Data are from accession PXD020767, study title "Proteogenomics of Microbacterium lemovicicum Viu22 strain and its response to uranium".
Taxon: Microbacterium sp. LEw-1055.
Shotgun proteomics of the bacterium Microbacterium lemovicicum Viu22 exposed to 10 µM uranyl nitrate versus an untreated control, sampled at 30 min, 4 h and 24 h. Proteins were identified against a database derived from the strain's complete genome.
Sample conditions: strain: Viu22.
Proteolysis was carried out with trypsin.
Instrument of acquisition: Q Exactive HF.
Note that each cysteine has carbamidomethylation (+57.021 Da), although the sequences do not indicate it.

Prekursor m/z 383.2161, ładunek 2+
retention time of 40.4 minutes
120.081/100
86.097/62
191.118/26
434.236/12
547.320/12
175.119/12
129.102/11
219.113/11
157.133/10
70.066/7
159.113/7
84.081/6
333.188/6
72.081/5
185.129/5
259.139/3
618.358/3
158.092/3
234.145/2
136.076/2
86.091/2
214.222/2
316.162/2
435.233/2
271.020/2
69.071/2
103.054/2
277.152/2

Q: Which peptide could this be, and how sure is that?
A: FAITGTR, almost certain

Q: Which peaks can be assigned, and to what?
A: 86.10: imm. L/I | 120.08: imm. F | 157.13: int AI-CO | 158.09: y1-NH3 | 175.12: y1 | 185.13: int AI | 191.12: a2 | 219.11: b2 | 259.14: y2-NH3 | 316.16: y3-NH3 | 333.19: y3 | 434.24: y4 | 547.32: y5 | 618.36: y6

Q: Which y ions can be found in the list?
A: y1, y3, y4, y5 and y6.

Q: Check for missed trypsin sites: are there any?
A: No, none.